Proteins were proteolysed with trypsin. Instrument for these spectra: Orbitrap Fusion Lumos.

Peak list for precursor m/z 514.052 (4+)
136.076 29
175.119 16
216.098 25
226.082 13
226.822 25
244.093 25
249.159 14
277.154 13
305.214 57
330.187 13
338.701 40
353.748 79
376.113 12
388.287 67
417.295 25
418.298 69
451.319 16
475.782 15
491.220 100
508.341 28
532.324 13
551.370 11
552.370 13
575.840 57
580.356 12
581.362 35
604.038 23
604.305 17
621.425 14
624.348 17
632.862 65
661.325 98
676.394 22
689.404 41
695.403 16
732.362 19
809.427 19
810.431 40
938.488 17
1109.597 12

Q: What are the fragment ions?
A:
451.319	y1+
353.748	y3++
475.782	y5++
532.324	y6++
575.840	y7++
632.862	y8++
689.404	y9++
604.038	y10+++
244.093	b2+
676.394	b3+
338.701	b3++
624.348	y8-NH3++
226.082	b2-H2O+
330.187	b3-NH3++
216.098	a2+
305.214	tag ion

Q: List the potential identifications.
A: NEK[+304.2071]LNSLEDVRK[+304.2071] (confidence 99%)

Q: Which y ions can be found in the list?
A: y1, y3, y5, y6, y7, y8, y9 and y10.

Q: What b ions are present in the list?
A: b2 and b3.

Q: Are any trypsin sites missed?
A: The count is 2, after K3 and R11.